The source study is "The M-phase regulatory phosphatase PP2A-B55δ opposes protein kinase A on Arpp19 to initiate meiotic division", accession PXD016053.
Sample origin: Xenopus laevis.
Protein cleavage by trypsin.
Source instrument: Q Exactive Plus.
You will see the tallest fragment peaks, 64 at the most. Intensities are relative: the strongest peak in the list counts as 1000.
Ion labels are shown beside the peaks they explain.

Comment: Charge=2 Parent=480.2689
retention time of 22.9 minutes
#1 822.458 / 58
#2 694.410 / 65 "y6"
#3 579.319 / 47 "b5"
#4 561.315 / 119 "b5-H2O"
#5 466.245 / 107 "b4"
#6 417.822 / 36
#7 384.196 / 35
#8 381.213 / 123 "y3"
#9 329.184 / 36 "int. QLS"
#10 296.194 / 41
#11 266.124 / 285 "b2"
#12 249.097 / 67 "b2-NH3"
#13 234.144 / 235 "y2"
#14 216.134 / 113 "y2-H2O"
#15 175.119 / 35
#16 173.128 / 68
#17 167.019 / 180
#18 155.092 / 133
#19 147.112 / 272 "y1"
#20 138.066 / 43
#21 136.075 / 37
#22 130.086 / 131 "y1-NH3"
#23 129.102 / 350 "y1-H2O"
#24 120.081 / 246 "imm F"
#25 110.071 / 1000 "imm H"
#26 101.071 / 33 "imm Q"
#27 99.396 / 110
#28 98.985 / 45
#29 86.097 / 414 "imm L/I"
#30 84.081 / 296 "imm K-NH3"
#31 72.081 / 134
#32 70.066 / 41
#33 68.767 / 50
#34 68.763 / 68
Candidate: HQLSIFSK, probability 99%
Backbone bonds with an ion: 5 of 7; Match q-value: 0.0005; Observed mass: 958.523 Da; Stretches of unproven order: H1-Q2, L3-S4